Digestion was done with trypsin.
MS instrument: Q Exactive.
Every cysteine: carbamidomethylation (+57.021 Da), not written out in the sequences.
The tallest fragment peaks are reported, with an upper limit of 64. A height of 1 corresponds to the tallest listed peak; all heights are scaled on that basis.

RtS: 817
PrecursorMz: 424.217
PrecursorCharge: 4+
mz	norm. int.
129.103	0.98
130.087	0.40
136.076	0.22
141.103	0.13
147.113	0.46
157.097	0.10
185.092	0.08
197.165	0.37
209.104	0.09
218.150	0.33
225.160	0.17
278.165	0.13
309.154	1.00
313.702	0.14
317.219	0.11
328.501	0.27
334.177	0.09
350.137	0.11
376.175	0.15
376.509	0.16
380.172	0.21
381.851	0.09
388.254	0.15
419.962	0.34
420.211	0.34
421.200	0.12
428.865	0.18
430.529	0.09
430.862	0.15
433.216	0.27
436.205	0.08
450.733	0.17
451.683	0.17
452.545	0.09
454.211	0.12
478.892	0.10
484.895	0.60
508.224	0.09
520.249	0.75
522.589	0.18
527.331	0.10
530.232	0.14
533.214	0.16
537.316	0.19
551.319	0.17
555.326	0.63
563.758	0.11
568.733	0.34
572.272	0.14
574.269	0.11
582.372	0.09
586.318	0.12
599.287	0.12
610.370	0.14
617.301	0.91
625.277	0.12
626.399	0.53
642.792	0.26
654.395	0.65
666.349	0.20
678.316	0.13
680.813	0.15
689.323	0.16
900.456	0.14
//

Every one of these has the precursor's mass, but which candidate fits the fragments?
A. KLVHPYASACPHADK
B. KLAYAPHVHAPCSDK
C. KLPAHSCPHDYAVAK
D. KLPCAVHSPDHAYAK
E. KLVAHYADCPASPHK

Option C: KLPAHSCPHDYAVAK.

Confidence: high, 99%
Peak assignments:
147.113  y1
218.150  y2
317.219  y3
388.254  y4
551.319  y5
666.349  y6
900.456  y8
450.733  y8^2
574.269  y10^2
642.792  y11^2
428.865  y11^3
678.316  y12^2
452.545  y12^3
484.895  y13^3
522.589  y14^3
572.272  b10^2
381.851  b10^3
436.205  b11^3
689.323  b12^2
129.103  y1-18
130.087  y1-17
225.160  b2-17
563.758  b10-17^2
680.813  b12-17^2
419.962  precursor-17^4
334.177  internal YAV
350.137  internal DYA
136.076  imm(Y)
420.211  precursor-17^4 isotope
Probable second peptide in the scan: VTRPTVPSNSGR (3+, m/z 424.23): y4 433.216, y5 520.249, b5 555.326, y6 617.301, b6 654.395